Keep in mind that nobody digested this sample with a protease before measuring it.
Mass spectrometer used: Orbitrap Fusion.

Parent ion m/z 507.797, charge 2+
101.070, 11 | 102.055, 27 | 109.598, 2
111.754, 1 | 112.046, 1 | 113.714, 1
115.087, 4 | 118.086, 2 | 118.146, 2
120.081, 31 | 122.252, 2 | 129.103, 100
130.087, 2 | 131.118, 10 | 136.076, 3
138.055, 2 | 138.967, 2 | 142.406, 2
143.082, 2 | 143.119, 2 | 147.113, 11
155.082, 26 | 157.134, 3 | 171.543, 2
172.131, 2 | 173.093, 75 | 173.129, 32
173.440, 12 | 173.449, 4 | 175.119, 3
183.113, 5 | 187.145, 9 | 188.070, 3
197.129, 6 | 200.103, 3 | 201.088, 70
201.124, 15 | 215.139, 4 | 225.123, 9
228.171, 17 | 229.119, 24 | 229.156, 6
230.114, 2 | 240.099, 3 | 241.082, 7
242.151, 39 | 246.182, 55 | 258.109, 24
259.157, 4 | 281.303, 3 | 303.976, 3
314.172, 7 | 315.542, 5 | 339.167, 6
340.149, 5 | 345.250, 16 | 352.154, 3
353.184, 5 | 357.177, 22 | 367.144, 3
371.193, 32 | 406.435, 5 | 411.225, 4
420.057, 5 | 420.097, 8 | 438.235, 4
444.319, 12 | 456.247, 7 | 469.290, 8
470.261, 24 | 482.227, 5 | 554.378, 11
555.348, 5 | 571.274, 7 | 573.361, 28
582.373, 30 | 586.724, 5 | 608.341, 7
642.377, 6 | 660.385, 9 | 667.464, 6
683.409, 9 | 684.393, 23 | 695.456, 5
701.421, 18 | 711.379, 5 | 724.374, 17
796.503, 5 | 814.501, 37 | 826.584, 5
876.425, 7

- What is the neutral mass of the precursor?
  1013.579 Da, the result of (m/z minus 1.00728) times 2.

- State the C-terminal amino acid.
  Valine (V)

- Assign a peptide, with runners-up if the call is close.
    AELQEVVKV [0.99]

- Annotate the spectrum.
  101.070 Imm-Q, 102.055 Imm-E, 118.086 y1, 173.093 a2, 201.088 b2, 228.171 y2-18, 229.156 y2-17, 246.182 y2, 314.172 b3, 339.167 internal-QEV-18, 345.250 y3, 353.184 internal-ELQ-18, 357.177 internal-QEV, 371.193 internal-ELQ, 444.319 y4, 456.247 internal-QEVV, 470.261 internal-LQEV, 555.348 y5-18, 571.274 b5, 573.361 y5, 683.409 y6-18, 684.393 y6-17, 701.421 y6, 814.501 y7

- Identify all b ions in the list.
  b2, b3 and b5.

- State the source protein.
  Cell division cycle 5-like protein (CDC5L, Q99459), residues 305 to 313.

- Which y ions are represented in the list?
  y1, y2, y3, y4, y5, y6 and y7.

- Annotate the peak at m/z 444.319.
  The peak at m/z 444.319 is y4: the last 4 residues (VVKV), charge 1+.